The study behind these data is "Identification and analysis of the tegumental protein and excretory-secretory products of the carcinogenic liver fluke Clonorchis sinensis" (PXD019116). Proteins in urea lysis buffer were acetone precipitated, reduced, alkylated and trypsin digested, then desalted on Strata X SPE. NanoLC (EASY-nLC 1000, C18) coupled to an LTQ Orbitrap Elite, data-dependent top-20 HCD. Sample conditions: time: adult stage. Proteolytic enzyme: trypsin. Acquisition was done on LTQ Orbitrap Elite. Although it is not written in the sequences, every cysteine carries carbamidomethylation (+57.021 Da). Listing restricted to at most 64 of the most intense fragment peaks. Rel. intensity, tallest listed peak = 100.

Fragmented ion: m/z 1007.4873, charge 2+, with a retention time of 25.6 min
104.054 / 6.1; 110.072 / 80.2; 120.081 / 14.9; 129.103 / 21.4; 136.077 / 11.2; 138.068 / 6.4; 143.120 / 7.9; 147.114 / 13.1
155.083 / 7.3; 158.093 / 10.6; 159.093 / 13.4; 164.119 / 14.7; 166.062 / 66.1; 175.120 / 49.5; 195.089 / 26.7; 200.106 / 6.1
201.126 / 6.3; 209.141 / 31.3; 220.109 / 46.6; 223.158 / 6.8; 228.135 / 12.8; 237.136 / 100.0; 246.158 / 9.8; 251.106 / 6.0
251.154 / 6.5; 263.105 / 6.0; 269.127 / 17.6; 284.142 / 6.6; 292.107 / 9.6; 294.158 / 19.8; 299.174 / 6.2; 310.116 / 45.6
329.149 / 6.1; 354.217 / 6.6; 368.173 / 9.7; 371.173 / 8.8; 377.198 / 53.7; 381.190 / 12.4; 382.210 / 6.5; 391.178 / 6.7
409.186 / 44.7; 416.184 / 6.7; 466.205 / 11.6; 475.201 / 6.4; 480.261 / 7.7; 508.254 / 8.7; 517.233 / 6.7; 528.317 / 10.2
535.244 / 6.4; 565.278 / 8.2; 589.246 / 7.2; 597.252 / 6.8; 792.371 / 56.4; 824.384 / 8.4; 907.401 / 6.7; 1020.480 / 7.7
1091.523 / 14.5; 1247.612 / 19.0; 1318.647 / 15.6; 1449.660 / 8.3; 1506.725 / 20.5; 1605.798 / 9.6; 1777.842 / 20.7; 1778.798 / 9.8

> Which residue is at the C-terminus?
The residue is arginine (R).

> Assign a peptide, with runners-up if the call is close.
VHGDVGMAGVAIDSVNDMAR
Est. probability: 99%

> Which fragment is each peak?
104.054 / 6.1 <imm(M)>; 110.072 / 80.2 <imm(H)>; 120.081 / 14.9 <unassigned>; 129.103 / 21.4 <unassigned>; 136.077 / 11.2 <unassigned>; 138.068 / 6.4 <unassigned>; 143.120 / 7.9 <unassigned>; 147.114 / 13.1 <unassigned>
155.083 / 7.3 <unassigned>; 158.093 / 10.6 <y1-NH3>; 159.093 / 13.4 <unassigned>; 164.119 / 14.7 <unassigned>; 166.062 / 66.1 <unassigned>; 175.120 / 49.5 <y1>; 195.089 / 26.7 <internal HG>; 200.106 / 6.1 <unassigned>
201.126 / 6.3 <unassigned>; 209.141 / 31.3 <a2>; 220.109 / 46.6 <unassigned>; 223.158 / 6.8 <unassigned>; 228.135 / 12.8 <internal AGV>; 237.136 / 100.0 <b2>; 246.158 / 9.8 <y2>; 251.106 / 6.0 <unassigned>
251.154 / 6.5 <unassigned>; 263.105 / 6.0 <unassigned>; 269.127 / 17.6 <unassigned>; 284.142 / 6.6 <unassigned>; 292.107 / 9.6 <unassigned>; 294.158 / 19.8 <b3>; 299.174 / 6.2 <internal AGVA>; 310.116 / 45.6 <internal HGD>
329.149 / 6.1 <internal VND>; 354.217 / 6.6 <unassigned>; 368.173 / 9.7 <unassigned>; 371.173 / 8.8 <unassigned>; 377.198 / 53.7 <y3>; 381.190 / 12.4 <a4>; 382.210 / 6.5 <unassigned>; 391.178 / 6.7 <b4-H2O>
409.186 / 44.7 <b4>; 416.184 / 6.7 <unassigned>; 466.205 / 11.6 <unassigned>; 475.201 / 6.4 <y4-NH3>; 480.261 / 7.7 <a5>; 508.254 / 8.7 <b5>; 517.233 / 6.7 <unassigned>; 528.317 / 10.2 <unassigned>
535.244 / 6.4 <unassigned>; 565.278 / 8.2 <b6>; 589.246 / 7.2 <y5-NH3>; 597.252 / 6.8 <unassigned>; 792.371 / 56.4 <y7>; 824.384 / 8.4 <b9>; 907.401 / 6.7 <y8>; 1020.480 / 7.7 <y9>
1091.523 / 14.5 <y10>; 1247.612 / 19.0 <y12>; 1318.647 / 15.6 <y13>; 1449.660 / 8.3 <unassigned>; 1506.725 / 20.5 <y15>; 1605.798 / 9.6 <y16>; 1777.842 / 20.7 <y18>; 1778.798 / 9.8 <unassigned>

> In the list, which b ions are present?
b2, b3, b4, b5, b6 and b9.

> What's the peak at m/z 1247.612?
At m/z 1247.612: y12, corresponding to the last 12 residues (GVAIDSVNDMAR), charge 1+.

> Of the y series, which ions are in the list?
y1, y2, y3, y7, y8, y9, y10, y12, y13, y15, y16 and y18.

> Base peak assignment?
Ion: b2. m/z: 237.136. Corresponds to the first 2 residues (VH), charge 1+.